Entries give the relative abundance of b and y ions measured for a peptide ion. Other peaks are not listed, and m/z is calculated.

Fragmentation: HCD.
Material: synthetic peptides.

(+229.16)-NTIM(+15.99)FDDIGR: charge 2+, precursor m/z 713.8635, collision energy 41
BEGIN PEAKS
	175.119 52.0% (y1)
	232.140 9.0% (y2)
	344.213 29.0% (b1)
	345.224 100.0% (y3)
	445.261 45.0% (b2)
	460.251 37.0% (y4)
	558.345 25.0% (b3)
	575.278 4.0% (y5)
	705.380 3.0% (b4)
	722.347 8.0% (y6)
	982.466 1.0% (y8)
END PEAKS

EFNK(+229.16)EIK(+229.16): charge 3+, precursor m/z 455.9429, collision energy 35
BEGIN PEAKS
	277.118 3.0% (b2)
	376.276 100.0% (y1)
	488.334 16.0% (y4(2+))
	489.360 40.0% (y2)
	545.355 34.0% (y5(2+))
	618.402 27.0% (y3)
	618.889 2.0% (y6(2+))
	748.419 2.0% (b4)
	877.462 3.0% (b5)
END PEAKS

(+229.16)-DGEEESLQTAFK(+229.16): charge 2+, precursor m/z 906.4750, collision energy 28
BEGIN PEAKS
	345.197 79.0% (b1)
	376.276 100.0% (y1)
	402.219 13.0% (b2)
	523.344 70.0% (y2)
	531.261 50.0% (b3)
	594.381 48.0% (y3)
	660.304 36.0% (b4)
	695.429 51.0% (y4)
	789.346 49.0% (b5)
	823.488 38.0% (y5)
	876.378 32.0% (b6)
	936.572 19.0% (y6)
	989.462 29.0% (b7)
	1023.604 29.0% (y7)
	1117.521 28.0% (b8)
	1152.646 16.0% (y8)
	1218.569 14.0% (b9)
	1281.689 13.0% (y9)
	1289.606 16.0% (b10)
	1436.674 11.0% (b11)
	1467.753 11.0% (y11)
END PEAKS

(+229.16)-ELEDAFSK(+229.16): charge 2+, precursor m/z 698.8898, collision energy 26
BEGIN PEAKS
	359.213 47.0% (b1)
	376.276 18.0% (y1)
	463.308 26.0% (y2)
	472.297 22.0% (b2)
	601.339 27.0% (b3)
	610.376 21.0% (y3)
	681.413 100.0% (y4)
	716.366 99.0% (b4)
	787.404 20.0% (b5)
	796.440 26.0% (y5)
	925.483 20.0% (y6)
	934.472 15.0% (b6)
	1021.504 8.0% (b7)
	1038.567 25.0% (y7)
END PEAKS

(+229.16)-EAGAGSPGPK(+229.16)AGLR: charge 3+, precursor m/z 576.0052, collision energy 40
BEGIN PEAKS
	175.119 100.0% (y1)
	288.203 3.1% (y2)
	345.224 4.6% (y3)
	359.213 41.5% (b1)
	416.262 9.2% (y4)
	430.250 15.4% (b2)
	435.790 7.7% (y6(2+))
	487.271 23.1% (b3)
	512.827 40.0% (y8(2+))
	556.343 6.2% (y9(2+))
	558.308 24.6% (b4)
	584.854 7.7% (y10(2+))
	615.330 40.0% (b5)
	620.372 4.6% (y11(2+))
	648.883 15.4% (y12(2+))
	655.877 6.2% (b10(2+))
	684.401 36.9% (y13(2+))
	691.396 7.7% (b11(2+))
	702.362 47.7% (b6)
	719.906 16.9% (b12(2+))
	776.448 20.0% (b13(2+))
	856.436 12.3% (b8)
	870.572 9.2% (y6)
	927.594 9.2% (y7)
	1024.646 27.7% (y8)
	1168.700 12.3% (y10)
	1296.759 6.2% (y12)
END PEAKS

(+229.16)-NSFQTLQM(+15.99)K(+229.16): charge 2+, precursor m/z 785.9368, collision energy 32
BEGIN PEAKS
	344.213 97.7% (b1)
	376.276 93.2% (y1)
	431.245 90.9% (b2)
	523.311 31.8% (y2)
	578.314 61.4% (b3)
	651.370 29.5% (y3)
	706.372 100.0% (b4)
	764.454 20.5% (y4)
	807.420 97.7% (b5)
	865.501 40.9% (y5)
	920.504 79.5% (b6)
	993.560 20.5% (y6)
	1048.562 95.5% (b7)
	1140.628 22.7% (y7)
	1227.661 20.5% (y8)
END PEAKS

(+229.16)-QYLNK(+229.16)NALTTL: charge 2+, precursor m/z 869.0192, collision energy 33
BEGIN PEAKS
	233.150 4.0% (y2)
	334.197 2.0% (y3)
	358.229 27.0% (b1)
	521.292 15.0% (b2)
	553.342 11.0% (b5(2+))
	610.364 28.0% (b6(2+))
	634.376 12.0% (b3)
	645.882 64.0% (b7(2+))
	702.424 100.0% (b8(2+))
	748.419 7.0% (b4)
	752.948 82.0% (b9(2+))
	803.472 38.0% (b10(2+))
	989.619 3.0% (y7)
	1103.662 9.0% (y8)
	1105.677 3.0% (b5)
	1216.746 5.0% (y9)
	1219.720 2.0% (b6)
	1290.757 2.0% (b7)
	1379.810 8.0% (y10)
	1403.841 2.0% (b8)
END PEAKS

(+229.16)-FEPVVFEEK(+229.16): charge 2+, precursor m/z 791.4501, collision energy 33
BEGIN PEAKS
	376.276 20.0% (y1)
	377.239 23.0% (b1)
	505.318 13.0% (y2)
	506.281 100.0% (b2)
	538.813 2.0% (y7(2+))
	603.334 4.0% (b3)
	634.361 9.0% (y3)
	702.402 12.0% (b4)
	781.429 22.0% (y4)
	801.471 12.0% (b5)
	880.498 13.0% (y5)
	948.539 4.0% (b6)
	979.566 3.0% (y6)
	1076.619 66.0% (y7)
	1205.661 7.0% (y8)
	1206.624 7.0% (b8)
END PEAKS